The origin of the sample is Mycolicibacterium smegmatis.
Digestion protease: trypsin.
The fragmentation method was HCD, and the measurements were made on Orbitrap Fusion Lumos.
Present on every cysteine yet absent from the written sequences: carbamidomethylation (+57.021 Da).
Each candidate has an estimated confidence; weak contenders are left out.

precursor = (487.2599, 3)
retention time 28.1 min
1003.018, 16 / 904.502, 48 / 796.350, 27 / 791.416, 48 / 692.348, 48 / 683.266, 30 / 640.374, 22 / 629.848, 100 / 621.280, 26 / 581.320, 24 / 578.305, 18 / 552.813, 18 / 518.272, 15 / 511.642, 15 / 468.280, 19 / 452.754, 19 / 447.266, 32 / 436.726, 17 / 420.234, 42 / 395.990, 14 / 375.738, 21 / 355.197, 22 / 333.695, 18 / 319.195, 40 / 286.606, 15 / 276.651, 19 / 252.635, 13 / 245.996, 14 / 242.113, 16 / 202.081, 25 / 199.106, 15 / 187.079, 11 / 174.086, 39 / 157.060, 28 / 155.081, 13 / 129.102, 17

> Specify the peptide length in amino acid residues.
The peptide is 14 residues long.

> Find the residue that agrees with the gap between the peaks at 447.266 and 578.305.
A difference of 131.039 is observed; it matches methionine (M), residue mass 131.040.

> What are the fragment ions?
629.848 is y12(2+), 791.416 is y7, 692.348 is y6, 904.502 is y8, 420.234 is y12(3+), 174.086 is a2, 447.266 is y4, 202.081 is b2, 581.320 is y11(2+), 355.197 is int(PGSI), 468.280 is int(PGSII), 452.754 is y8(2+), 552.813 is y10(2+), 578.305 is y5, 242.113 is int(SPG), 155.081 is int(PG)

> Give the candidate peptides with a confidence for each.
* NSPGSIIVNMSGKR, 99%